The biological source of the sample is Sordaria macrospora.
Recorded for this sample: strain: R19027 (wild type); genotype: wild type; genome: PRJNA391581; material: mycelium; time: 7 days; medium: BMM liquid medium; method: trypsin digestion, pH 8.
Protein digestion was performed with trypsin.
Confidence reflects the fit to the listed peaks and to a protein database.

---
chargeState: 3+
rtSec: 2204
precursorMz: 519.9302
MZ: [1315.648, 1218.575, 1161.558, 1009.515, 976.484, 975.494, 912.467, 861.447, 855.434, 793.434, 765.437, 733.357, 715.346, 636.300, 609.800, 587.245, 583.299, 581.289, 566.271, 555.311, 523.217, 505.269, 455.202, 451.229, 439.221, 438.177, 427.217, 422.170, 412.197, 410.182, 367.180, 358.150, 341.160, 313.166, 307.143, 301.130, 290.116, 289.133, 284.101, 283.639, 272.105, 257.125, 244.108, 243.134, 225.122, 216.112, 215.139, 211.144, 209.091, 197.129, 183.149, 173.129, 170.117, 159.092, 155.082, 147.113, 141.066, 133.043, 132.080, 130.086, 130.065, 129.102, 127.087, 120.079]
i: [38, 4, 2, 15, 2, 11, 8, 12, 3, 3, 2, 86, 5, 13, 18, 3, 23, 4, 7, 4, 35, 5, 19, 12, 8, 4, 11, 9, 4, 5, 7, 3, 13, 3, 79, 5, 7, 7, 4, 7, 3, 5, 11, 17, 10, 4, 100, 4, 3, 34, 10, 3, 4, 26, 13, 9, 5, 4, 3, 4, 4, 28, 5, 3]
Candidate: ELPGWNKPITDC[Carbamidomethyl]K 0.99
PTMs: carbamidomethylation on C12 | Elemental formula: C69H108N18O21S | Calculated mass: 1556.7657 Da | Intensity explained: 80% | Bonds covered: 11 of 12 | Protein match: Adenylosuccinate synthetase (SMACR_09309, A0A8S8ZKW7) | Position in protein: 372-384 | Organism: Sordaria macrospora | Observed mass: 1556.769 Da | Residues whose order the peaks leave open: E1-L2
Assigned peaks: [(127.09, "int(PG-CO)"), (129.10, "y1-H2O"), (130.09, "y1-NH3"), (133.04, "imm. C(cam)"), (147.11, "y1"), (155.08, "int(PG)"), (159.09, "imm. W"), (183.15, "int(LP-CO)"), (211.14, "int(LP)"), (215.14, "a2"), (216.11, "int(GW-CO)"), (225.12, "b2-H2O"), (243.13, "b2"), (244.11, "int(GW)"), (289.13, "y2-H2O"), (290.12, "y2-NH3"), (301.13, "int(WN)"), (307.14, "y2"), (341.16, "int(PGW)"), (358.15, "int(GWN)"), (367.18, "y6²⁺"), (422.17, "y3"), (427.22, "int(PITD)"), (439.22, "y11³⁺"), (455.20, "int(PGWN)"), (523.22, "y4"), (581.29, "y9²⁺"), (583.30, "int(PGWNK)"), (587.25, "int(PITDC[Carbamidomethyl])"), (609.80, "y10²⁺"), (636.30, "y5"), (715.35, "y6-H2O"), (733.36, "y6"), (861.45, "y7"), (975.49, "y8"), (1161.56, "y9"), (1315.65, "y11")]